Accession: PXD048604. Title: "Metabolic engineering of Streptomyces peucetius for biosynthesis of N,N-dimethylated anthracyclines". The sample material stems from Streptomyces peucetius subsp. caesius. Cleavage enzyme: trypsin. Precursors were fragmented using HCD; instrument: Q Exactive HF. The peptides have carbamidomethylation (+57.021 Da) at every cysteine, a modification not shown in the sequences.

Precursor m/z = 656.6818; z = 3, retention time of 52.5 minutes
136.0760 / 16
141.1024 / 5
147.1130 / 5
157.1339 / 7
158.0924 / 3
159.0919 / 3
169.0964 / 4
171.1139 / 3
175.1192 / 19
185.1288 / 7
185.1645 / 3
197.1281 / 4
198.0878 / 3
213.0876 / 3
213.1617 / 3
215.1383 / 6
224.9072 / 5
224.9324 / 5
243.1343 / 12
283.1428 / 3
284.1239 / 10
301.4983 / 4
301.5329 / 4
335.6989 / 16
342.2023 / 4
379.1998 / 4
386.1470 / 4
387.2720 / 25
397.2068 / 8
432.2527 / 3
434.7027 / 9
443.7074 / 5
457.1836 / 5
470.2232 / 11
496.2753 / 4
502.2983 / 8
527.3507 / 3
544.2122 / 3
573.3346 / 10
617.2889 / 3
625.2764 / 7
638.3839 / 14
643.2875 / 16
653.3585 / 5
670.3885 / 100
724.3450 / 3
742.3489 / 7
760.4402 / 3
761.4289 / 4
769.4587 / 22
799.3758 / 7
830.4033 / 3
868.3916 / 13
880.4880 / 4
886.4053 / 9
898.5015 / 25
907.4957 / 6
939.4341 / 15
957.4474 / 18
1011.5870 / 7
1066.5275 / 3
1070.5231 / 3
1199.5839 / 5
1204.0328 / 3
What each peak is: 175.1192: y1; 387.2720: y3; 502.2983: y4; 573.3346: y5; 670.3885: y6; 335.6989: y6 2+; 769.4587: y7; 898.5015: y8; 1011.5870: y9; 386.1470: b3; 457.1836: b4; 544.2122: b5; 643.2875: b6; 742.3489: b7; 799.3758: b8; 886.4053: b9; 443.7074: b9 2+; 957.4474: b10; 1070.5231: b11; 1199.5839: b12; 158.0924: y1-NH3; 653.3585: y6-NH3; 880.4880: y8-H2O; 625.2764: b6-H2O; 724.3450: b7-H2O; 868.3916: b9-H2O; 434.7027: b9-H2O 2+; 939.4341: b10-H2O; 470.2232: b10-H2O 2+; 141.1024: int(PA-CO); 157.1339: int(AL-CO); 169.0964: int(PA); 185.1288: int(AL); 185.1645: int(LV-CO); 197.1281: int(VP); 213.1617: int(LV); 215.1383: int(LE-CO); 243.1343: int(LE); 284.1239: int(PAD); 342.2023: int(LEV); 397.2068: int(EVPA); 496.2753: int(PADLV)
Sequence: M[+15.9949]THASVVGSALEVPADLVR
Certainty: 99%
Close rivals: none close
Monoisotopic mass: 1967.0146 Da
Intensity explained: 82%
Backbone bonds with an ion: 15 of 18
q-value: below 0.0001
Residues whose order the peaks leave open: M1-H3, L17-V18